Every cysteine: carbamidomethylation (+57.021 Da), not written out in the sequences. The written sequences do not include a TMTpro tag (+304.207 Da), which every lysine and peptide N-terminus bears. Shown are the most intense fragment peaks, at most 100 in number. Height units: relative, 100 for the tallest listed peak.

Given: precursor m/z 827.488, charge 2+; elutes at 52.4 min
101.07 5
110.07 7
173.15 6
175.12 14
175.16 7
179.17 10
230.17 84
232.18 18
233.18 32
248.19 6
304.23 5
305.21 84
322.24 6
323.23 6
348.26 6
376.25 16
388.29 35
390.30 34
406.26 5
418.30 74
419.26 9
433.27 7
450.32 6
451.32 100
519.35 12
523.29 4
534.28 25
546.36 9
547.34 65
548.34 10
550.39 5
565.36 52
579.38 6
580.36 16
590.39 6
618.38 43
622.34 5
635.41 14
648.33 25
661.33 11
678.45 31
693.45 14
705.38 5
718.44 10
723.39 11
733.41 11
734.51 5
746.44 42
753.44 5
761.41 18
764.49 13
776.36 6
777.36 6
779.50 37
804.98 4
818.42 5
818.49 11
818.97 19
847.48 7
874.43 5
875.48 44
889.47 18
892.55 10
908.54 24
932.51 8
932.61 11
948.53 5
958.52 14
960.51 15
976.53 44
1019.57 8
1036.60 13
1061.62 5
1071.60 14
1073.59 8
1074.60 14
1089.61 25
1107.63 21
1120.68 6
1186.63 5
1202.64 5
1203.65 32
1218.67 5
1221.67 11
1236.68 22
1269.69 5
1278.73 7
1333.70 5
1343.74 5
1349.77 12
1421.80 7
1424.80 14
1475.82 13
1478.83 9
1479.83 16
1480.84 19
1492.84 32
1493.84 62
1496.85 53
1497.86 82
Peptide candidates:
1. LEAQETLNK | 0.99
Chemical formula: C60[13C]14H126N14[15N]4O23 | Calculated monoisotopic mass: 1652.9594 Da | Matched intensity: 48% | Bond coverage: 8 of 8 | Organism: Homo sapiens | Measured neutral mass: 1652.961 Da
Interpreted peaks: {"y1": 451.32, "y2": 565.36, "y3": 678.45, "y4": 779.50, "y5": 908.54, "y6": 1036.60, "y7": 1107.63, "y8": 1236.68, "b1": 418.30, "b2": 547.34, "b3": 618.38, "b4": 746.44, "b5": 875.48, "b6": 976.53, "b7": 1089.61, "b8": 1203.65, "y2-NH3": 548.34, "y6-NH3": 1019.57, "y8-H2O": 1218.67, "b6-H2O": 958.52, "b7-H2O": 1071.60, "b8-NH3": 1186.63, "a1": 390.30, "a2": 519.35, "a3": 590.39, "a4": 718.44, "a5": 847.48, "a6": 948.53, "a7": 1061.62, "precursor-NH3(2+)": 818.97, "immonium Q": 101.07, "whole tag": 305.21}

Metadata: Experimental condition: organism: Homo sapiens; influenza A virus; strain: A549; material: cells; fraction: F14. Protease for the digest: trypsin. The data were collected using HCD fragmentation.